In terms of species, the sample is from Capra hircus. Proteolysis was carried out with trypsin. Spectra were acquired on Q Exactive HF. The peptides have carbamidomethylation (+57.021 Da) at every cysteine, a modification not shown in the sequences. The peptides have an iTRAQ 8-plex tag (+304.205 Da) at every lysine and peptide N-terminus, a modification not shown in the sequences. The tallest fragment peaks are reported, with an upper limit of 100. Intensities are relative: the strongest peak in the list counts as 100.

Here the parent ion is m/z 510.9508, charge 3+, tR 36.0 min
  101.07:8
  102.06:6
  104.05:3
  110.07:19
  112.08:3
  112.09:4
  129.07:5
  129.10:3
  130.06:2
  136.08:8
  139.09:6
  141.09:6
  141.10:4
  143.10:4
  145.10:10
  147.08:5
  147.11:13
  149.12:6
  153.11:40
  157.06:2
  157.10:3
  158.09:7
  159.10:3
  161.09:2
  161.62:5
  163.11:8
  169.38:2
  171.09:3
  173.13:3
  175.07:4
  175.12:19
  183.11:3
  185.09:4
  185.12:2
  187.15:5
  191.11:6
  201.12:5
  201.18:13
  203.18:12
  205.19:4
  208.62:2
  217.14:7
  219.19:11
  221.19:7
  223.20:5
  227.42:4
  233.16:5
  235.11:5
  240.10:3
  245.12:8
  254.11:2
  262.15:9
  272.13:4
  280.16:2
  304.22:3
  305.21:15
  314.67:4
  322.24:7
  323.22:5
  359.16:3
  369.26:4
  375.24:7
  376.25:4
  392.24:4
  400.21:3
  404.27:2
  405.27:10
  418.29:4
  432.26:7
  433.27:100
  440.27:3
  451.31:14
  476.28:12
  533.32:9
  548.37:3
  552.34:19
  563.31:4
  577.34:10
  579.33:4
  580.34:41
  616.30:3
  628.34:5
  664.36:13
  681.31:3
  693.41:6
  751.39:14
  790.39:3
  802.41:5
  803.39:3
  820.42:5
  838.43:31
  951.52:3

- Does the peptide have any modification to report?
  The answer is no.

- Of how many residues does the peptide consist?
  11 residues long.

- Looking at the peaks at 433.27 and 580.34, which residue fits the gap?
  Difference 147.07, in line with phenylalanine (F) (residue mass 147.07).

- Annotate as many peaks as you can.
  imm. Q = 101.07, imm. R-NH3 = 112.09, SS-CO internal = 147.08, SS-H2O internal = 157.06, y1-NH3 = 158.09, LS-CO internal = 173.13, SS internal = 175.07, y1 = 175.12, LS-H2O internal = 183.11, LS internal = 201.12, y2-NH3 = 245.12, y2 = 262.15, y5-H2O 2+ = 280.16, y3 = 375.24, a1 = 405.27, b1 = 433.27, y4 = 476.28, a2 = 552.34, b2-NH3 = 563.31, y5 = 577.34, b2 = 580.34, y6 = 664.36, b3 = 693.41, y7 = 751.39, y8-H2O = 820.42, y8 = 838.43, y9 = 951.52

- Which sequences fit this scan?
  QFLSSSTTISR 99%